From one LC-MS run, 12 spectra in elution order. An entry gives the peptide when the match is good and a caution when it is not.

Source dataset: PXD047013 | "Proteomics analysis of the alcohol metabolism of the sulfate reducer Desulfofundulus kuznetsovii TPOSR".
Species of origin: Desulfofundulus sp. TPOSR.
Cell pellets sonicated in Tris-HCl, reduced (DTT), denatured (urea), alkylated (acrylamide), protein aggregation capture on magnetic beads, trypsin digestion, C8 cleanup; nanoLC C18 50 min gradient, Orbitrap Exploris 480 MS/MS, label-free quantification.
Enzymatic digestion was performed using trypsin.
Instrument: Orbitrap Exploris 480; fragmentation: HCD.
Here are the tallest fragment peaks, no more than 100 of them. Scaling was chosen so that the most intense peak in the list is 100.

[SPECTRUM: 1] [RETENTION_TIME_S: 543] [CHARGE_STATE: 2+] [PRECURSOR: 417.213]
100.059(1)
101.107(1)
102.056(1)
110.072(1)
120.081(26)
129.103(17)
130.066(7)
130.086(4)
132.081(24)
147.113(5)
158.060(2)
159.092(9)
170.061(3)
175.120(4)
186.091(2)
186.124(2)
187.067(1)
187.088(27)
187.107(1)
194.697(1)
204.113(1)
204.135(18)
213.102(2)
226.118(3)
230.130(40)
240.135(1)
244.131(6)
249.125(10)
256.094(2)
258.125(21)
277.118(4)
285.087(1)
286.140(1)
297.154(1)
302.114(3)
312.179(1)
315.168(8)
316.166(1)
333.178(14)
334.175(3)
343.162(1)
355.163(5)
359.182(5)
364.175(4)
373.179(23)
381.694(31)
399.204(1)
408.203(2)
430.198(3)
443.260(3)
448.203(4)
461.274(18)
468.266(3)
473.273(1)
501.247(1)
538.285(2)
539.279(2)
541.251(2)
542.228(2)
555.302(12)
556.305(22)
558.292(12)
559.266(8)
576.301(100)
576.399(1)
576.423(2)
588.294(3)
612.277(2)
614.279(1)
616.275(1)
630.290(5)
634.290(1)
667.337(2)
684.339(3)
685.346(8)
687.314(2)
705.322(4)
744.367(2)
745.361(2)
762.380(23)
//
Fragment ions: imm. K (101.11), imm. E (102.06), y1-H2O+ (129.10), y1-NH3+ (130.09), y1+ (147.11), imm. W (159.09), y2-H2O+ (186.12), y2-NH3+ (187.11), y2+ (204.14), a2+ (230.13), internal-DK (244.13), b2+ (258.13), internal-WD (302.11), y3-H2O+ (315.17), y3+ (333.18), y6-NH3++ (373.18), y6++ (381.69), precursor-H2O++ (408.20), internal-DKEG (430.20), y4-H2O+ (443.26), y4+ (461.27), b4+ (501.25), y5-H2O+ (558.29), y5+ (576.30), b5-H2O+ (612.28), b5+ (630.29), b6+ (687.31), y6-H2O+ (744.37), y6-NH3+ (745.36), y6+ (762.38)
Match: AWDKEGK
Reliability: almost certain
Chemical formula: C37H56N10O12; Calculated mass: 832.4079 Da; Matched intensity: 62%

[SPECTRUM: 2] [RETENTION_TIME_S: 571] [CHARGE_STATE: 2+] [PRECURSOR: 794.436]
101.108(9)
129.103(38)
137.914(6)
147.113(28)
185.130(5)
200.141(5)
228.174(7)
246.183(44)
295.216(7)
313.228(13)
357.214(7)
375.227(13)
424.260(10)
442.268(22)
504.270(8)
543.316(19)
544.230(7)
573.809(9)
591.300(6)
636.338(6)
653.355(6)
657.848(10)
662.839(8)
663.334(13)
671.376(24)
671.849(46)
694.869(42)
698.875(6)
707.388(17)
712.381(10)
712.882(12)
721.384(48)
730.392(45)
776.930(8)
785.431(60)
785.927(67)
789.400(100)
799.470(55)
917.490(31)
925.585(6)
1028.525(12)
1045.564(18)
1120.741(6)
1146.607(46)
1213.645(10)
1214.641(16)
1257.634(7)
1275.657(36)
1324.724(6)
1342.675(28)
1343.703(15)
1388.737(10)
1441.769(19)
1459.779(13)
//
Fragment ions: a1+ (101.11), y1-H2O+ (129.10), y1+ (147.11), internal-AL (185.13), b2+ (200.14), y2-H2O+ (228.17), y2+ (246.18), b3-H2O+ (295.22), b3+ (313.23), y3-H2O+ (357.21), y3+ (375.23), b4-H2O+ (424.26), b4+ (442.27), y4+ (504.27), b5+ (543.32), internal-PTSEE (544.23), y10++ (573.81), y5+ (591.30), b6-H2O+ (653.36), b12-H2O++ (662.84), b12-NH3++ (663.33), b6+ (671.38), b12++ (671.85), y12++ (694.87), b13-H2O++ (712.38), b13-NH3++ (712.88), b13++ (721.38), y13++ (730.39), precursor-H2O++ (785.43), precursor-NH3++ (785.93), y7+ (789.40), b7+ (799.47), y8+ (917.49), y9-NH3+ (1028.53), y9+ (1045.56), y10+ (1146.61), b11+ (1213.65), y11-H2O+ (1257.63), y11+ (1275.66), b12+ (1342.68), y12+ (1388.74), b13+ (1441.77), y13+ (1459.78)
Match: KALETQKPTSEEVK
Reliability: almost certain
Chemical formula: C68H118N18O25; Calculated mass: 1586.8516 Da; Matched intensity: 91%

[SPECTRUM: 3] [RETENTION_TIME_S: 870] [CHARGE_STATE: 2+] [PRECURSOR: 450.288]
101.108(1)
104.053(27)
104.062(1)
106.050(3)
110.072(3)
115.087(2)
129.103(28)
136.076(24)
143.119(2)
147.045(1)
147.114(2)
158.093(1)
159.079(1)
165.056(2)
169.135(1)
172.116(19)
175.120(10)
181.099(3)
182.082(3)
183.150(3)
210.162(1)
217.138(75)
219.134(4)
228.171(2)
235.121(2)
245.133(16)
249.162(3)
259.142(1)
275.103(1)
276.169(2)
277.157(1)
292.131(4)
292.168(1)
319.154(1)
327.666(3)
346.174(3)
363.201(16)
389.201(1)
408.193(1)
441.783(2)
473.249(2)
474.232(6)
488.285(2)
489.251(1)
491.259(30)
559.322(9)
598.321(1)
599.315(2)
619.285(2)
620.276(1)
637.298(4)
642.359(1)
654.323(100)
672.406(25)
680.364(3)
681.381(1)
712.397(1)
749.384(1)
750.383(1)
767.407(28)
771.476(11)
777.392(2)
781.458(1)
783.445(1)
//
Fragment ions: a1+ (101.11), y1-NH3+ (158.09), y1+ (175.12), b2-H2O+ (210.16), b2+ (228.17), y4+ (488.29), y5+ (559.32), y6+ (672.41), y7+ (771.48)
Match: KVIAELAR
Reliability: highly likely
Chemical formula: C40H74N12O11; Calculated mass: 898.5600 Da; Matched intensity: 12%
Likely co-fragmented peptide: MLYQSTR [z=2] - b2+ (245.13), y2+ (276.17), y3+ (363.20), y4+ (491.26), y5+ (654.32), y6+ (767.41)

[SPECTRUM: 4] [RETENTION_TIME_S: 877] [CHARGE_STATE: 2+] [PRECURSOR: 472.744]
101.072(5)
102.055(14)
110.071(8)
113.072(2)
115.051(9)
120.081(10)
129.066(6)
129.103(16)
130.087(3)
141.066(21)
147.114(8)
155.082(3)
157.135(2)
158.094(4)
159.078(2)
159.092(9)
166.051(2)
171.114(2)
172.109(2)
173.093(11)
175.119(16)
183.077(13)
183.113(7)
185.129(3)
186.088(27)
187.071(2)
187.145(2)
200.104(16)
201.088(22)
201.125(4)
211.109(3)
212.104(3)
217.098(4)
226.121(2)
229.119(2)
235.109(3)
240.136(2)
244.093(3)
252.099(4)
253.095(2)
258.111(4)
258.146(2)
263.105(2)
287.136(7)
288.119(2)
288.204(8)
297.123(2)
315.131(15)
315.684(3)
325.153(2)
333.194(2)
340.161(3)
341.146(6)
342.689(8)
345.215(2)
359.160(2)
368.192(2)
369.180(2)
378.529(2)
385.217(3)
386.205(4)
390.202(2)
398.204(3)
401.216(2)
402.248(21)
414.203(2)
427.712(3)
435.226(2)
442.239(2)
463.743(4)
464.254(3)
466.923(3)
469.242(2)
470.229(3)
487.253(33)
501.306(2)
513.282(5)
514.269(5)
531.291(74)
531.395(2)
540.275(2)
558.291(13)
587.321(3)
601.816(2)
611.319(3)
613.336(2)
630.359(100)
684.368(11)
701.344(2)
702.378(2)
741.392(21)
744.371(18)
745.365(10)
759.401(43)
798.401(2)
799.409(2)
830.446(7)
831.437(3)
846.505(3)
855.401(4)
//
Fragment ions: internal-GA-CO (101.07), imm. E (102.06), b2+ (115.05), internal-GA (129.07), a3+ (158.09), internal-AE-CO (173.09), y1+ (175.12), internal-AE-H2O (183.08), b3+ (186.09), internal-AE (201.09), internal-EV-CO (201.13), internal-EV-H2O (211.11), internal-EV (229.12), internal-EN (244.09), internal-GAE (258.11), a4+ (287.14), y2+ (288.20), b4-H2O+ (297.12), b4+ (315.13), y5++ (315.68), y3-NH3+ (385.22), a5+ (386.21), y3+ (402.25), b5+ (414.20), y8-H2O++ (435.23), precursor-H2O++ (463.74), y4-H2O+ (513.28), y4-NH3+ (514.27), y4+ (531.29), y5-NH3+ (613.34), y5+ (630.36), y6-H2O+ (741.39), y6+ (759.40), y7+ (830.45)
Match: GGAEVENLR
Reliability: almost certain
Chemical formula: C38H65N13O15; Calculated mass: 943.4723 Da; Matched intensity: 60%

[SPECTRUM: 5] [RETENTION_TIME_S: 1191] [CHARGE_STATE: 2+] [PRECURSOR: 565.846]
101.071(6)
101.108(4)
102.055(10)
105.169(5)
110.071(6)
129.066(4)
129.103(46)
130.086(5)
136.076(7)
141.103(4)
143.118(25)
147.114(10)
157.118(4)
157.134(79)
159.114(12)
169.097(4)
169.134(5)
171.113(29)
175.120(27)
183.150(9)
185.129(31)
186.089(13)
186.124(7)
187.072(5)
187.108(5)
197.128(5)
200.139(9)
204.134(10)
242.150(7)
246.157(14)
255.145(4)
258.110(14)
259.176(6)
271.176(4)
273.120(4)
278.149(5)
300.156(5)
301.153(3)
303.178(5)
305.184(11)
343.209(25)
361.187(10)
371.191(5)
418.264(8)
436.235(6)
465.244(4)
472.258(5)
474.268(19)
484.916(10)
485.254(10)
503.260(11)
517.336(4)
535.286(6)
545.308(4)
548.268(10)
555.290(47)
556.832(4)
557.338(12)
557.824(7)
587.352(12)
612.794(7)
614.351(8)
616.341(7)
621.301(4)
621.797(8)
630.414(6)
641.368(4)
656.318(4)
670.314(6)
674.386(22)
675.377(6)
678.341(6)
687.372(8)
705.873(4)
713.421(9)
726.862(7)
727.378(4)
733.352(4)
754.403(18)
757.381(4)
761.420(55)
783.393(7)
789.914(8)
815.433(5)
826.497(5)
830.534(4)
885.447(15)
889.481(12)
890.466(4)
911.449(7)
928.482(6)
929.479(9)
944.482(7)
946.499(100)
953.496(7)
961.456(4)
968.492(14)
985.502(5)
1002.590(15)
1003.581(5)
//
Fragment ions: a1+ (101.11), y1-H2O+ (129.10), y1-NH3+ (130.09), y1+ (147.11), b2-NH3+ (169.10), b2+ (186.12), y2-NH3+ (187.11), y2+ (204.13), b3+ (301.15), y3+ (305.18), y4+ (418.26), y5+ (517.34), precursor-H2O++ (556.83), precursor-NH3++ (557.34), b6+ (614.35), y6+ (630.41), b7+ (713.42), b8+ (826.50), y8+ (830.53), y10+ (1002.59)
Match: KGDTVLVLTGK
Reliability: more likely than not
Other candidates: KGDTVLVITGK - less likely
These differ only by I and L, which have the same mass.

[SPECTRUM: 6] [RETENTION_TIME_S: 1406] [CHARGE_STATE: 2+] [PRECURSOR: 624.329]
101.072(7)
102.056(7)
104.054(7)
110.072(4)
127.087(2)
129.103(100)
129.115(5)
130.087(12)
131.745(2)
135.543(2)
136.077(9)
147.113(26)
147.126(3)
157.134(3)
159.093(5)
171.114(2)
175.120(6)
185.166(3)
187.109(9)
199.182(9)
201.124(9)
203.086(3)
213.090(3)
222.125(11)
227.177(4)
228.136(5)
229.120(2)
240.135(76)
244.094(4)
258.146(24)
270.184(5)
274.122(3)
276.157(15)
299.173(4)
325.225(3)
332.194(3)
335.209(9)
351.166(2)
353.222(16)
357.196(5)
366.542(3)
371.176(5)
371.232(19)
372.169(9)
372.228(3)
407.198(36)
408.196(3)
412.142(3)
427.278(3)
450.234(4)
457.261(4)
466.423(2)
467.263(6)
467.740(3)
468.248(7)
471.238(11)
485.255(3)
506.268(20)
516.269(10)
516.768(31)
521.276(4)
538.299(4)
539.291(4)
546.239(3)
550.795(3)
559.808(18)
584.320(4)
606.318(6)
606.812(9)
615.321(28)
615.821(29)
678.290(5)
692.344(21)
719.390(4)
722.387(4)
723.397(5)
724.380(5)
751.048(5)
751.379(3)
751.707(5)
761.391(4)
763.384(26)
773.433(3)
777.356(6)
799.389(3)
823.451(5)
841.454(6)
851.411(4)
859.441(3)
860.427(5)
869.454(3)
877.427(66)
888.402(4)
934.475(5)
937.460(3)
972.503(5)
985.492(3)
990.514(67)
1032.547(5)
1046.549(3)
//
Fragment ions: a1+ (102.06), imm. M (104.05), y1-H2O+ (129.10), y1-NH3+ (130.09), y1+ (147.11), imm. W (159.09), internal-IN (228.14), b2-H2O+ (240.14), b2+ (258.15), y2+ (276.16), internal-INA (299.17), b3-H2O+ (353.22), internal-AWV (357.20), b3+ (371.23), internal-NAW (372.17), y3+ (407.20), b4-H2O+ (467.26), b4-NH3+ (468.25), internal-NAWV (471.24), internal-INAW (485.26), y4+ (506.27), b5-H2O+ (538.30), internal-WVME (546.24), y9++ (559.81), precursor-H2O++ (615.32), precursor-NH3++ (615.82), y5+ (692.34), b6-H2O+ (724.38), y6+ (763.38), b7-H2O+ (823.45), b7+ (841.45), y7+ (877.43), b8+ (972.50), y8+ (990.51)
Match: EKINAWVMEK
Reliability: almost certain
Chemical formula: C56H90N14O16S; Calculated mass: 1246.6380 Da; Matched intensity: 69%

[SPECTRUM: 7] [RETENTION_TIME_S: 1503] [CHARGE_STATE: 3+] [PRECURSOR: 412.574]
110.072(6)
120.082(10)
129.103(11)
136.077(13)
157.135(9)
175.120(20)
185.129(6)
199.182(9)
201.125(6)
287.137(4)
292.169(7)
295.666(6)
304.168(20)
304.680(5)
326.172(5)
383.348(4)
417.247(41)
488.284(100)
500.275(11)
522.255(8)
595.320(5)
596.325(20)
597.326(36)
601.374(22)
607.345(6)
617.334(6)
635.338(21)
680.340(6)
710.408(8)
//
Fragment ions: imm. Y (136.08), internal-LA-CO (157.14), y1+ (175.12), internal-LA (185.13), y2-NH3+ (287.14), b2+ (292.17), y3+ (417.25), y4+ (488.28), b4+ (522.26), y5+ (601.37), a5+ (607.35), b5-H2O+ (617.33), b5+ (635.34)
Match: YKETLLALER
Reliability: almost certain
Chemical formula: C56H94N14O17; Calculated mass: 1234.6921 Da; Matched intensity: 61%

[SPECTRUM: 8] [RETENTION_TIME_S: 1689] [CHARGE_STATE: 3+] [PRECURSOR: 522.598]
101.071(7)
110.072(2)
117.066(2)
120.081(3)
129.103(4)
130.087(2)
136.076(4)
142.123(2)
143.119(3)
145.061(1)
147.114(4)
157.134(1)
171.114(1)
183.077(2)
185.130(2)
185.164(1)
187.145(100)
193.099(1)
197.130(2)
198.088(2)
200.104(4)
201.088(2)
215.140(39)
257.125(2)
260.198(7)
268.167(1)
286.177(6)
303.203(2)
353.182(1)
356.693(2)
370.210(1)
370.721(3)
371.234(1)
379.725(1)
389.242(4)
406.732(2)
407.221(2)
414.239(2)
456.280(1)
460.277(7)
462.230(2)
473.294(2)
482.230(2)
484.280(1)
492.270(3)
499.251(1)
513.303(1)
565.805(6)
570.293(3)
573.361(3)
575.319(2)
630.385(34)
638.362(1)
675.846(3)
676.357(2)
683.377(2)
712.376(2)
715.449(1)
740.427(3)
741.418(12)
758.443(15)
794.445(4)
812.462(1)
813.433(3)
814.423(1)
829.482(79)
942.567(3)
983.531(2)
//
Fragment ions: imm. H (110.07), a2+ (117.07), imm. F (120.08), imm. Y (136.08), b2+ (145.06), b3-H2O+ (198.09), y6++ (356.69), y7++ (407.22), y4+ (462.23), y9++ (492.27), y10++ (565.81), y5+ (575.32), y12++ (675.85), y6+ (712.38), y7+ (813.43), y9+ (983.53)
Match: GSAGYFGLTHLEASR
Reliability: highly likely
Chemical formula: C69H104N20O22; Calculated mass: 1564.7634 Da; Matched intensity: 9%
Likely co-fragmented peptide: TLAQGLAELK [z=2] - y1+ (147.11), b2+ (215.14), y2+ (260.20), b3+ (286.18), y3+ (389.24), b4+ (414.24), y4+ (460.28), y5+ (573.36), y6+ (630.39), y7+ (758.44), y8+ (829.48), y9+ (942.57)

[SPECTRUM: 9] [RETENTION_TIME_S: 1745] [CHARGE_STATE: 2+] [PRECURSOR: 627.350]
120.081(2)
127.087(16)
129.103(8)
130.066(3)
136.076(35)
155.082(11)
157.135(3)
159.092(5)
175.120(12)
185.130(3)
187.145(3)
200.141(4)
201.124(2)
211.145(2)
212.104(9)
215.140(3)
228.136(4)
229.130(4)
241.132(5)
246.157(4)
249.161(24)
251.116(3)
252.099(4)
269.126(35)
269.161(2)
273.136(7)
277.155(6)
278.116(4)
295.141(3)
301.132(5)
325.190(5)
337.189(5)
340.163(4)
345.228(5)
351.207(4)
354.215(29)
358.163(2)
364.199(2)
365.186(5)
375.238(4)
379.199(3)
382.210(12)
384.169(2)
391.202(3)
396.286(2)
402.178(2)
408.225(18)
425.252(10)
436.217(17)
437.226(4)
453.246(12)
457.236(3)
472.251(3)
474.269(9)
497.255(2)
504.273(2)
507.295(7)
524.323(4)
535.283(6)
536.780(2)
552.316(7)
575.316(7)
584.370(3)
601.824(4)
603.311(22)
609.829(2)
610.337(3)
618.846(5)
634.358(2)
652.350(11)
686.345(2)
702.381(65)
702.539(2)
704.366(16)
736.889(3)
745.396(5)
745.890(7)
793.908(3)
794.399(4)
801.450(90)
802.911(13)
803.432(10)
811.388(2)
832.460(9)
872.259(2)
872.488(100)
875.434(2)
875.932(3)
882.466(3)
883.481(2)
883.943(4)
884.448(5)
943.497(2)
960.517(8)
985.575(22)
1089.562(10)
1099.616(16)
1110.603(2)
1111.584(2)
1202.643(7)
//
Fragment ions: a2+ (127.09), b2+ (155.08), internal-LA-CO (157.14), y1+ (175.12), internal-LA (185.13), internal-NL-CO (200.14), internal-PN (212.10), internal-NL (228.14), y2-NH3+ (229.13), a3+ (241.13), y2+ (246.16), b3-H2O+ (251.12), b3-NH3+ (252.10), b3+ (269.13), internal-PNL (325.19), y3+ (345.23), a4+ (354.22), internal-VEE (358.16), b4-H2O+ (364.20), b4-NH3+ (365.19), b4+ (382.21), a5+ (425.25), b5-NH3+ (436.22), b5+ (453.25), y4+ (474.27), a6+ (524.32), b6+ (552.32), y5+ (603.31), b7-NH3+ (634.36), y6+ (702.38), y7+ (801.45), y8+ (872.49), y9+ (985.58), y10+ (1099.62)
Match: GPNLAVVEEVAR
Reliability: almost certain
Chemical formula: C54H92N16O18; Calculated mass: 1252.6776 Da; Matched intensity: 61%

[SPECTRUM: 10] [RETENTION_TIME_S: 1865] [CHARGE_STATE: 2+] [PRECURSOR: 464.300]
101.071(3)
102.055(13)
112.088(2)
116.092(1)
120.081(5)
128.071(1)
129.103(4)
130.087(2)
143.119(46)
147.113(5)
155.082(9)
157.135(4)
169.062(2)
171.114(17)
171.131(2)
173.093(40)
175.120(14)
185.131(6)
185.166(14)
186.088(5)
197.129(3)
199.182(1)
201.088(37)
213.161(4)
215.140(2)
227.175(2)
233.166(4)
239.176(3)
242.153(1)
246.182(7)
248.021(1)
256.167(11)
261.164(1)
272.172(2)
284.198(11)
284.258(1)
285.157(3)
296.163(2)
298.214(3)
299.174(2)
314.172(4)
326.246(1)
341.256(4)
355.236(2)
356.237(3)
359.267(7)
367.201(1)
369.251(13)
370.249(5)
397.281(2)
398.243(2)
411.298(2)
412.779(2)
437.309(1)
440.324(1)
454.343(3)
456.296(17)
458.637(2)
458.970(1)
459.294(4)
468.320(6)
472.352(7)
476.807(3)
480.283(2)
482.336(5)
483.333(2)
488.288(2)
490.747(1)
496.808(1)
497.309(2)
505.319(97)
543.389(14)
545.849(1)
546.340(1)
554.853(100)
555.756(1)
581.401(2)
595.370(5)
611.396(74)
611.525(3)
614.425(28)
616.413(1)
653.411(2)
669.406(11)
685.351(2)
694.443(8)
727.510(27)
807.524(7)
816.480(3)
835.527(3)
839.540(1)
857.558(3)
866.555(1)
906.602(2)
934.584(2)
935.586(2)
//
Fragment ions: imm. E (102.06), y1-H2O+ (129.10), y1-NH3+ (130.09), y1+ (147.11), a2+ (173.09), b2+ (201.09), y2+ (246.18), internal-LAA (256.17), b3-H2O+ (296.16), internal-ALL (298.21), b3+ (314.17), internal-LLV (326.25), y3-H2O+ (341.26), y3+ (359.27), b4-H2O+ (367.20), internal-LAAL (369.25), internal-ALLV (397.28), y4-H2O+ (454.34), y4+ (472.35), y5+ (543.39), y6+ (614.43), y7+ (727.51)
Match: AELAALLVK
Reliability: almost certain
Chemical formula: C43H78N10O12; Calculated mass: 926.5801 Da; Matched intensity: 29%

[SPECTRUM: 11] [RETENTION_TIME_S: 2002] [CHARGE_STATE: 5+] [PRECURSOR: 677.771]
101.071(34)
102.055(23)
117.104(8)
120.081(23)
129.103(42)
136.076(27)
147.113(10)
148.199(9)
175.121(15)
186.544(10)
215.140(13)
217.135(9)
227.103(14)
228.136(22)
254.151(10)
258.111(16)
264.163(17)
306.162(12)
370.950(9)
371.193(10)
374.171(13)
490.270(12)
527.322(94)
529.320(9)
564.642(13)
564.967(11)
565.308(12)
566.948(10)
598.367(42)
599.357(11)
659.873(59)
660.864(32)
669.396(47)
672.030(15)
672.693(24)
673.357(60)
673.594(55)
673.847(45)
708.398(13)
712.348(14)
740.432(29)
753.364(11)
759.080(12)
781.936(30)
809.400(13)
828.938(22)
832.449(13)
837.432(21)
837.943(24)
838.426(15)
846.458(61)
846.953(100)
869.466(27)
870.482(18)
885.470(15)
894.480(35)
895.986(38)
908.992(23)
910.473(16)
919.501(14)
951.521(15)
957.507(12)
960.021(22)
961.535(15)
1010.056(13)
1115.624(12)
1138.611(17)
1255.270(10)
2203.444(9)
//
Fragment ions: imm. Q (101.07), imm. E (102.06), imm. F (120.08), y1-H2O+ (129.10), y1+ (147.11), internal-EP (227.10), internal-VQ (228.14), internal-QE (258.11), y5++ (264.16), internal-QEI (371.19), internal-EPF (374.17), y10-H2O++ (490.27), y5+ (527.32), b14+++ (564.64), y6+ (598.37), b11++ (659.87), y7+ (669.40), b17+++ (673.36), b12++ (708.40), y8+ (740.43), b19+++ (759.08), b13++ (781.94), b14-H2O++ (837.43), b14-NH3++ (837.94), b14++ (846.46), b14++ isotope (846.95), y9+ (869.47), b15++ (895.99), b16-NH3++ (951.52), b16++ (960.02), b9-NH3+ (1115.62)
Match: M(ox)RKFKVLVNGEPFEVQVQEIQEAAAPPSVK
Reliability: highly likely
Chemical formula: C152H246N40O45S; Calculated mass: 3383.7911 Da; Matched intensity: 60%

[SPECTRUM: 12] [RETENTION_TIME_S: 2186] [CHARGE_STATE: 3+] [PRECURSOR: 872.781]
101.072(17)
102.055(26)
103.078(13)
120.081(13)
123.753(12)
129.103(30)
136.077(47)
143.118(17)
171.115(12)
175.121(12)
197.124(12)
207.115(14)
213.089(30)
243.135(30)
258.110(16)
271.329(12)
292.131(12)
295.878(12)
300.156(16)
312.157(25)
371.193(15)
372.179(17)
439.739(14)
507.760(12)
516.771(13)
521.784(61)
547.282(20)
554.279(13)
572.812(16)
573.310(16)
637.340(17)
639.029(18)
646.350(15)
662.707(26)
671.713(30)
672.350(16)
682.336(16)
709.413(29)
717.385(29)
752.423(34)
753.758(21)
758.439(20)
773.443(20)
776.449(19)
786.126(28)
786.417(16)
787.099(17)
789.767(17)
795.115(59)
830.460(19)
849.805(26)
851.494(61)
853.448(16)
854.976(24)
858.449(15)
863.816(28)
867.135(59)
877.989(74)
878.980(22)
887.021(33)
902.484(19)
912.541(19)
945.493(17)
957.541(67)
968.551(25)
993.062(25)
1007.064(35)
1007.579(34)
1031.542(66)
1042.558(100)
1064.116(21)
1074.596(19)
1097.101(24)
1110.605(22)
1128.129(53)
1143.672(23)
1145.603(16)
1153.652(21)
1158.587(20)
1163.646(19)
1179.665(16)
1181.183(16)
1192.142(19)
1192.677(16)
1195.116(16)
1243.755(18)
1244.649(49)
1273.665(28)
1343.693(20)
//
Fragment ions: imm. E (102.06), y1-H2O+ (129.10), internal-DLA (300.16), internal-LEE (372.18), b9-NH3++ (507.76), y9++ (521.78), b5+ (547.28), b10++ (572.81), b10++ isotope (573.31), b11++ (637.34), y5+ (646.35), y12++ (672.35), y6+ (717.39), b7+ (773.44), y7+ (830.46), b8+ (902.48), y8+ (945.49), b9+ (1031.54), y9+ (1042.56), b11+ (1273.67), y12+ (1343.69)
Match: STEKTILEELEVSDPDLADEVRK
Reliability: almost certain
Chemical formula: C111H186N28O44; Calculated mass: 2615.3178 Da; Matched intensity: 26%